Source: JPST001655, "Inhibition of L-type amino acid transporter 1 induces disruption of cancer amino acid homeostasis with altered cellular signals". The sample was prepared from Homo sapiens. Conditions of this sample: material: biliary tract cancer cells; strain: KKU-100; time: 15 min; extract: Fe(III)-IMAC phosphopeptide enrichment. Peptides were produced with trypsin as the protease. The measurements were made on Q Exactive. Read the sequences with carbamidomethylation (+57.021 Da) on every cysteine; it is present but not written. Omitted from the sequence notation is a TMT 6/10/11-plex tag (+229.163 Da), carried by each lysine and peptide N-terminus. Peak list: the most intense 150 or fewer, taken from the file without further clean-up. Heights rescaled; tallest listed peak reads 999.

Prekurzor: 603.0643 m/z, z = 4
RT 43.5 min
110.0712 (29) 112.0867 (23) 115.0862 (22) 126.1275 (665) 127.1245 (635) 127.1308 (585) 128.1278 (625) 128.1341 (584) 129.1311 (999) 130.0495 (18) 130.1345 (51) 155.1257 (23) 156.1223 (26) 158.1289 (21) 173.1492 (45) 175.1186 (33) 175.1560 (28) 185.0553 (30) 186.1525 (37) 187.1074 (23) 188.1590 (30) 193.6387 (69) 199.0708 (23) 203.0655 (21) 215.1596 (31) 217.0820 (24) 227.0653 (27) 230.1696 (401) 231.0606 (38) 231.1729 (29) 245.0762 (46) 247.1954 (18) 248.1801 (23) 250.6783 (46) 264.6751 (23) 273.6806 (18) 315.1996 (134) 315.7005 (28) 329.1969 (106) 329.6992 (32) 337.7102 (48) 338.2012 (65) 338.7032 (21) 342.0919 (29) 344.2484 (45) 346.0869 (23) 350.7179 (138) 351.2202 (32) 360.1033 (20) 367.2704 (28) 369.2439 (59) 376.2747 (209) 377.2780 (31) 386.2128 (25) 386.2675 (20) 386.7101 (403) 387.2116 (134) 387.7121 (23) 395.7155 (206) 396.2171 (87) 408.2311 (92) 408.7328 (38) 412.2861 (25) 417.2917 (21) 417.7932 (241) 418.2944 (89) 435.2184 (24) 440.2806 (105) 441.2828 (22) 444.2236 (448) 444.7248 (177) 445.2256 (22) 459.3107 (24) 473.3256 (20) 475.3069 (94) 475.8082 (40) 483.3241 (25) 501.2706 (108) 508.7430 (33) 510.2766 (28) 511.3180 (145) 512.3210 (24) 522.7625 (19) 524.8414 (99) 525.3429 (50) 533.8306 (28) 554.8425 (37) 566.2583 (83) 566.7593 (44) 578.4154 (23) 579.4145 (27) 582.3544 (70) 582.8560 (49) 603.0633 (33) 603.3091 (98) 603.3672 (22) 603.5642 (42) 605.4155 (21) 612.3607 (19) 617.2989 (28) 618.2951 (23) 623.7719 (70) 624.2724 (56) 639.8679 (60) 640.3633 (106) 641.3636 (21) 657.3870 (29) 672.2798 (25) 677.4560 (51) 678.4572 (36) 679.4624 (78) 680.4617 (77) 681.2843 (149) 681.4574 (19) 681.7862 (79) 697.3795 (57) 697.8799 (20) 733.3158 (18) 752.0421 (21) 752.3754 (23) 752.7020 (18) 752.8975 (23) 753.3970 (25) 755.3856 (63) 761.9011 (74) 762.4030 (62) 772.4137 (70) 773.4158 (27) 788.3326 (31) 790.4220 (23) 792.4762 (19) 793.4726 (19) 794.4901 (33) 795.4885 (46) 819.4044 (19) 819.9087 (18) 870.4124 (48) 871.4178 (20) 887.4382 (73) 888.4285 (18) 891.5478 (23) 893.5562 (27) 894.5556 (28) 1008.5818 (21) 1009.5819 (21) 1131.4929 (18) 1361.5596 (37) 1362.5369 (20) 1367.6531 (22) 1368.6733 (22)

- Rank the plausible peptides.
  RAAEDDEDDDVDTKK, 0.99

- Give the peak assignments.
  112.0867 imm(R-NH3), 126.1275 reporter ion, 127.1245 reporter ion, 127.1308 reporter ion, 128.1278 reporter ion, 128.1341 reporter ion, 129.1311 reporter ion, 130.1345 reporter ion, 193.6387 b1++, 199.0708 internal DT-H2O, 203.0655 internal DD-CO, 217.0820 internal DT, 227.0653 internal ED-H2O, 230.1696 whole tag, 231.0606 internal DD, 231.1729 whole tag iso1, 245.0762 internal ED, 264.6751 b3++, 329.1969 b4++, 329.6992 b4++ iso1, 342.0919 internal EDD-H2O, 346.0869 internal DDD, 360.1033 internal EDD, 367.2704 y2++, 376.2747 y1, 377.2780 y1 iso1, 386.2675 b1, 386.7101 b5++, 387.2116 b5++ iso1, 387.7121 b5++ iso2, 417.7932 y3++, 418.2944 y3++ iso1, 435.2184 b6-H2O++, 440.2806 b2-NH3, 441.2828 b2-NH3 iso1, 444.2236 b6++, 444.7248 b6++ iso1, 445.2256 b6++ iso2, 459.3107 internal TK, 475.3069 y4++, 475.8082 y4++ iso1, 508.7430 b7++, 511.3180 b3-NH3, 512.3210 b3-NH3 iso1, 524.8414 y5++, 525.3429 y5++ iso1, 566.2583 b8++, 566.7593 b8++ iso1, 582.3544 y6++, 582.8560 y6++ iso1, 603.0633 p++++, 623.7719 b9++, 624.2724 b9++ iso1, 639.8679 y7++, 640.3633 b4-NH3, 641.3636 b4-NH3 iso1, 657.3870 b4, 672.2798 b10-H2O++, 681.2843 b10++, 681.7862 b10++ iso1, 697.3795 y8++, 697.8799 y8++ iso1, 752.8975 y9-H2O++, 753.3970 y9-H2O++ iso1, 755.3856 b5-NH3, 761.9011 y9++, 762.4030 y9++ iso1, 772.4137 b5, 773.4158 b5 iso1, 788.3326 b12++, 870.4124 b6-NH3, 871.4178 b6-NH3 iso1, 887.4382 b6, 1361.5596 b10

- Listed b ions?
  b1, b3, b4, b5, b6, b7, b8, b9, b10 and b12.

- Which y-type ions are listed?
  y1, y2, y3, y4, y5, y6, y7, y8 and y9.